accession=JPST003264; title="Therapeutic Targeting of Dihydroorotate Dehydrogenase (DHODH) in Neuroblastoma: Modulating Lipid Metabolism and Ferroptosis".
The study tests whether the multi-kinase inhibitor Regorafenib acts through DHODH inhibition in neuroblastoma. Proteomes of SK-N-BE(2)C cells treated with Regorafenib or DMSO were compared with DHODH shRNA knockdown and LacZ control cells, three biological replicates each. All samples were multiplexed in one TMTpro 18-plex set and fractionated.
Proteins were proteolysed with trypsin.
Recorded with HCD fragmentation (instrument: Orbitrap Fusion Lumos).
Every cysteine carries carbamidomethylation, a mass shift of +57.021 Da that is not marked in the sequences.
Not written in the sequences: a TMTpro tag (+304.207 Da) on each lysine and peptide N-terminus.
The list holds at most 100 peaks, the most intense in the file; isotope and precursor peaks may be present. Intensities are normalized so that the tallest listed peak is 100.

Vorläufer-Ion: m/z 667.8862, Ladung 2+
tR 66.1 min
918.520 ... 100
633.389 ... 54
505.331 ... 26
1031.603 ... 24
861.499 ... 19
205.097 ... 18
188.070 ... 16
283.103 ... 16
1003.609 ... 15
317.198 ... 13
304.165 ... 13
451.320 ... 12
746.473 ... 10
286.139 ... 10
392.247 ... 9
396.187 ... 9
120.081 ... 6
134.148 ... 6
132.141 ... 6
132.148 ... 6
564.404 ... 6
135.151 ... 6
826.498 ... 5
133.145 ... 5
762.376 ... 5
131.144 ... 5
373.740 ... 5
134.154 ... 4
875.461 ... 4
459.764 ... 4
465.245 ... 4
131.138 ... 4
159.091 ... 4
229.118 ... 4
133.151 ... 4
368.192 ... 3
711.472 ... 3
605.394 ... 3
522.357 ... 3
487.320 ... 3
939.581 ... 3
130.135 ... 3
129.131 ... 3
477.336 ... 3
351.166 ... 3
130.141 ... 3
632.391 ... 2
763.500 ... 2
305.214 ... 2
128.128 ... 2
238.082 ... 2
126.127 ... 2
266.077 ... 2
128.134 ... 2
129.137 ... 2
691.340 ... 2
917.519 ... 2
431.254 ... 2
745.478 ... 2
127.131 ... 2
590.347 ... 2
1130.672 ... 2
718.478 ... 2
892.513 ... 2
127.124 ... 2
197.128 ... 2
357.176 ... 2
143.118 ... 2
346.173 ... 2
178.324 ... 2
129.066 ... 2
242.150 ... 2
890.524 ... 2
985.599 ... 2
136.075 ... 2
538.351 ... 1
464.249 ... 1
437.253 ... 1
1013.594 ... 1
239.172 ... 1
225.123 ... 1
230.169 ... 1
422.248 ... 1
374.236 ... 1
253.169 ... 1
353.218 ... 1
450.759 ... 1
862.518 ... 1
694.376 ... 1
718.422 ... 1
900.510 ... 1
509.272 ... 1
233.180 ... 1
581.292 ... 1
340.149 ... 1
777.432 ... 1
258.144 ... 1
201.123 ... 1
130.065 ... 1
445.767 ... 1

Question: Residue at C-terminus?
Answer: W, tryptophan.

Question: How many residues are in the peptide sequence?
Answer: Length: 9 residues.

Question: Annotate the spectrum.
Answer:
* 205.097 = y1 +W
* 304.165 = y2 +V
* 392.247 = b1 +S
* 505.331 = b2 +I
* 633.389 = b3 +Q
* 746.473 = b4 +L
* 861.499 = b5 +D
* 918.520 = b6 +G
* 1031.603 = b7 +L
* 1130.672 = b8 +V
* 487.320 = b2-H2O
* 900.510 = b6-H2O
* 1013.594 = b7-H2O
* 477.336 = a2
* 605.394 = a3
* 718.478 = a4
* 890.524 = a6
* 1003.609 = a7
* 201.123 = internal LD-CO
* 229.118 = internal LD
* 242.150 = internal IQ
* 286.139 = internal LDG
* 357.176 = internal QLD
* 159.091 = imm. W
* 305.214 = cleaved tag
* 126.127 = tag reporter
* 127.124 = tag reporter
* 127.131 = tag reporter
* 128.128 = tag reporter
* 128.134 = tag reporter
* 129.131 = tag reporter
* 129.137 = tag reporter
* 130.135 = tag reporter
* 130.141 = tag reporter
* 131.138 = tag reporter
* 131.144 = tag reporter
* 132.141 = tag reporter
* 132.148 = tag reporter
* 133.145 = tag reporter
* 133.151 = tag reporter
* 134.148 = tag reporter
* 134.154 = tag reporter
* 135.151 = tag reporter

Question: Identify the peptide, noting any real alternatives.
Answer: SIQLDGLVW
Match probability: 0.99

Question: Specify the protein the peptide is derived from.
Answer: Elongation factor 1-delta (EEF1D, P29692), residues 220 to 228.

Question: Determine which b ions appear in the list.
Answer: b1, b2, b3, b4, b5, b6, b7 and b8.

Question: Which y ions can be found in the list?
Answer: y1 and y2.

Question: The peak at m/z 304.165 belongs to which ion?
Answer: The signal at m/z 304.165 corresponds to y2, namely the last 2 residues (VW), charge 1+.